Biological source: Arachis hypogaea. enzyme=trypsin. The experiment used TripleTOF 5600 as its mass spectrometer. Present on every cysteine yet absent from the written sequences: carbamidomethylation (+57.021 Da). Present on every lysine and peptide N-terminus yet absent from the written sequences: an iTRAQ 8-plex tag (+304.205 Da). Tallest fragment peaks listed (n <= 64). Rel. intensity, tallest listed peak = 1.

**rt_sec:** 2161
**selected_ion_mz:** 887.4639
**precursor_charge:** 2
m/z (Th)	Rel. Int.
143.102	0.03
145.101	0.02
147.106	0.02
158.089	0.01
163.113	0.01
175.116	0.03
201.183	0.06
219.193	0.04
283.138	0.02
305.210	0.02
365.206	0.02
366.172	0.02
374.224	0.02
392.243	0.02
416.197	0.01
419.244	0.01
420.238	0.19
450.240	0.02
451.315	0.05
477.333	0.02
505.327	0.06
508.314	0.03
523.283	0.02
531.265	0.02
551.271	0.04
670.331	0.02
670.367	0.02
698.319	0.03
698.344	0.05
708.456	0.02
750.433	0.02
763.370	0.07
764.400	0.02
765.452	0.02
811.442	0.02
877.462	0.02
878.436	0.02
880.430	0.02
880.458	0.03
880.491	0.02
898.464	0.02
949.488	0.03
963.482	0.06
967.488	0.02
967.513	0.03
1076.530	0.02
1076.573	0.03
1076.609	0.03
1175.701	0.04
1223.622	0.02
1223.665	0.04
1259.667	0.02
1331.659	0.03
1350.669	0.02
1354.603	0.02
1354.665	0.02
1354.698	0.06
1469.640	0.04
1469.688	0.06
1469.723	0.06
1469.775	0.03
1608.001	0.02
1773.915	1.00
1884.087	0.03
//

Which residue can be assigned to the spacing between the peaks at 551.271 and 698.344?
Spacing 147.073 -> phenylalanine (F), residue mass 147.068.

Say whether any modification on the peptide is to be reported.
No modification to report.

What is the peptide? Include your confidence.
DMFISIPSEQFR - confident, 99%

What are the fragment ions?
{"p": 1773.915, "b1": 420.238, "y6": 763.370, "y8": 963.482, "y11": 1354.698, "b3": 698.344, "b2": 551.271, "b5-18": 880.458, "y1": 175.116, "y9": 1076.573, "b4": 811.442, "b5": 898.464, "a1": 392.243, "whole tag": 305.210, "a2": 523.283, "y3": 450.240, "y10": 1223.622, "p-18(2+)": 878.436, "y1-17": 158.089}

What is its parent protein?
Nucleotidyltransferase (Ahy_B09g099898, A0A444XV17), residues 364 to 375; the same sequence is also encoded elsewhere (other genes: 1).

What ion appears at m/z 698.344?
It is b3 at m/z 698.344: the first 3 residues (DMF), charge 1+.

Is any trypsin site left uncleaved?
Zero missed sites.